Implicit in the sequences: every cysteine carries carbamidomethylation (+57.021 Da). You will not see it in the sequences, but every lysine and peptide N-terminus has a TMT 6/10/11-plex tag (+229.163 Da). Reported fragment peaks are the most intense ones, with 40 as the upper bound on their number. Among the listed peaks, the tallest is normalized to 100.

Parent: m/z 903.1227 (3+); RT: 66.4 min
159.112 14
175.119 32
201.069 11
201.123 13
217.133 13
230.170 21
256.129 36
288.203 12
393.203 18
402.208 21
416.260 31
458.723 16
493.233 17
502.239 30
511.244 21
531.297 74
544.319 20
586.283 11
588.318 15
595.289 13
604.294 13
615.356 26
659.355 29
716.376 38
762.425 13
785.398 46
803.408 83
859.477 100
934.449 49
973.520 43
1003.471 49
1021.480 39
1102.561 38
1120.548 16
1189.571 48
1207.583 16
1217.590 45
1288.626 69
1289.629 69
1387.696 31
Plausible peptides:
#1 VSN[+0.9840]GAGSMSVSLVADENPFAQGALR | 0.98
Modified residues: deamidation on N3
Molecular formula: C112[13C]4H188N31[15N]O40S
Monoisotopic mass: 2706.3486 Da
Cleavages seen: 21 of 24
Protein: Gelsolin (Gsn, P13020)
Position in protein: 301-325
Order not shown by the fragments: V1-N3, G22-A23
Annotated peaks:
  175.119 y1
  201.123 internal SL
  230.170 whole tag
  288.203 y2
  416.260 y4
  531.297 b3
  544.319 y5
  588.318 b4
  615.356 y6
  659.355 b5
  716.376 b6
  762.425 y7
  785.398 b7-H2O
  803.408 b7
  859.477 y8
  934.449 b8
  973.520 y9
  1003.471 b9-H2O
  1021.480 b9
  1102.561 y10
  1120.548 b10
  1189.571 b11-H2O
  1207.583 b11
  1217.590 y11
  1288.626 y12
  1289.629 y12 13C
  1387.696 y13

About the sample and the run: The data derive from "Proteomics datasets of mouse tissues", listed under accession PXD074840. Sample species: Mus musculus. Sample details: strain: C57BL/6N; sex: male and female mixed in TMT set. Digestion of the proteins employed trypsin. Peptides were fragmented with HCD and the spectra were recorded on Orbitrap Exploris 240.